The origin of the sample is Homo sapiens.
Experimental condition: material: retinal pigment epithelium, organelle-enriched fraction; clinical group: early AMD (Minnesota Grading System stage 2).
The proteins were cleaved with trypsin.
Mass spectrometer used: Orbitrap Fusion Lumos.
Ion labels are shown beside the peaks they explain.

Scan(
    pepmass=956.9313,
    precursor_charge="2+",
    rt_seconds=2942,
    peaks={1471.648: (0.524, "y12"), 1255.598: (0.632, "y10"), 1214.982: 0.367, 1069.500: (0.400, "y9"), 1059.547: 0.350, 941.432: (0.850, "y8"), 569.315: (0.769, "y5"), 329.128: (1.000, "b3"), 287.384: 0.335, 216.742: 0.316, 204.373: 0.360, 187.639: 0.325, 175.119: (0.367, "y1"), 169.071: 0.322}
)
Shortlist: {"APC[Carbamidomethyl]ITDWQQEDGTVHR": "90%"}
Mods: carbamidomethylation on C3
Formula: C80H121N25O28S
Calculated mass: 1911.8534 Da
Matched intensity: 66%
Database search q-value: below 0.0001
Protein match: Interleukin-6 receptor subunit beta (IL6ST, P40189)
Location: 464-479
Residues whose order the peaks leave open: A1-C3, T5-D6, Q9-D11, G12-H15